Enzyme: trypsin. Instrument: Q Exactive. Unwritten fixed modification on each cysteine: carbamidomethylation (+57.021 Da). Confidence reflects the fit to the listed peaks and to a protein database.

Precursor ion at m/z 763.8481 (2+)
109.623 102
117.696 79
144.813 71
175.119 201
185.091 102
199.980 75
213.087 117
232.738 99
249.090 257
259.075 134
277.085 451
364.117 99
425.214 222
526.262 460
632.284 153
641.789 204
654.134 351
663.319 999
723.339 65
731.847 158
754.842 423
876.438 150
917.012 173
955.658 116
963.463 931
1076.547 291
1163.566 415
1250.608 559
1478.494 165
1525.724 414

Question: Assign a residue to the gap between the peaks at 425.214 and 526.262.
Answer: The gap equals 101.048 and corresponds to threonine (T), which has a residue mass of 101.048.

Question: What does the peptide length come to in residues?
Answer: Residue count: 13.

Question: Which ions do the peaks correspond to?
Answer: 175.119 = y1 +R | 425.214 = y3 +SY | 526.262 = y4 +T | 663.319 = y5 +H | 876.438 = y7 +NV | 963.463 = y8 +S | 1076.547 = y9 +L | 1250.608 = y11 +SS | 277.085 = b2 +M(+15.99)E | 364.117 = b3 +S | 213.087 = b2-64 | 259.075 = b2-18 | 249.090 = a2 | 731.847 = precursor-64^2 | 754.842 = precursor-18^2

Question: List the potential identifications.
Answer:
  M(+15.99)ESSLSNVHTSYR: 99%

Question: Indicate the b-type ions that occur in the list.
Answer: b2 and b3.

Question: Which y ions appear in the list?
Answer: y1, y3, y4, y5, y7, y8, y9 and y11.